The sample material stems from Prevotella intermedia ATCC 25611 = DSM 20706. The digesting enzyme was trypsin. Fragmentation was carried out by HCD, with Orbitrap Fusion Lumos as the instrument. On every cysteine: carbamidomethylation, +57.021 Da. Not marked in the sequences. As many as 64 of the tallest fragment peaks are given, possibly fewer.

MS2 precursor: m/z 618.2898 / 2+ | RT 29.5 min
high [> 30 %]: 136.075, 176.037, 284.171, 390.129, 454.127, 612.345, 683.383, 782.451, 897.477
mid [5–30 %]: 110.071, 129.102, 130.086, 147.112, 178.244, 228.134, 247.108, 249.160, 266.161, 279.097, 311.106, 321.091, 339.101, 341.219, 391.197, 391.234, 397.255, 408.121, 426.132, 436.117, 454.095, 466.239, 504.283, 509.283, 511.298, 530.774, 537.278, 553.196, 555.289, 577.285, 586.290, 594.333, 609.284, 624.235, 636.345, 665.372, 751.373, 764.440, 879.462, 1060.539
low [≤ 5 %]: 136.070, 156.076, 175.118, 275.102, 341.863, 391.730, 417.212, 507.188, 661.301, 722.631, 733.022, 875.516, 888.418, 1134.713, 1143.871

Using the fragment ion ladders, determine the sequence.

Given a precursor m/z of 618.2898 and a charge of 2+, the neutral mass equals 1234.565 Da.

In the y series, reading runs from the C-terminus and begins at water plus a proton (19.018):
y1 147.112: +128.094 = K
y2 284.171: +137.059 = H
y3 397.255: +113.084 = L/I
y4 511.298: +114.043 = N
y5 612.345: +101.047 = T
y6 683.383: +71.038 = A
y7 782.451: +99.068 = V
y8 897.477: +115.026 = D
y9 1060.539: +163.062 = Y
Gap from the last y ion to MH+: 175.03 = M(+15.99) with the terminal +27.99

b series read N-terminus first; origin at a proton (1.007):
b1 176.037: +175.030 = M(+15.99) with the terminal +27.99
b2 339.101: +163.064 = Y
b3 454.127: +115.026 = D
b4 553.196: +99.069 = V
b5 624.235: +71.039 = A

It matches [Formyl]-M[Oxidation]YDVATNLHK, which is 1234.565 Da by calculation. The masses do not tell L from I, so that choice is not read from the ladders.

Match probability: 0.90
Peak labels: imm(H) = 110.07, y(1)-H2O = 129.10, y(1)-NH3 = 130.09, imm(Y) = 136.08, y(1) = 147.11, b(1) = 176.04, int. NL = 228.13, y(2)-H2O = 266.16, b(2)-CH4SO = 275.10, int. YD = 279.10, y(2) = 284.17, a(2) = 311.11, b(2)-H2O = 321.09, b(2) = 339.10, b(3)-CH4SO = 390.13, y(7)²⁺ = 391.73, y(3) = 397.26, a(3) = 426.13, b(3)-H2O = 436.12, b(3) = 454.13, int. TNLH = 466.24, y(4) = 511.30, y(9)²⁺ = 530.77, b(4) = 553.20, p-CH4SO²⁺ = 586.29, y(5)-H2O = 594.33, p-H2O²⁺ = 609.28, y(5) = 612.35, b(5) = 624.24, y(6)-H2O = 665.37, y(6) = 683.38, y(7)-H2O = 764.44, y(7) = 782.45, y(8)-H2O = 879.46, y(8) = 897.48, y(9) = 1060.54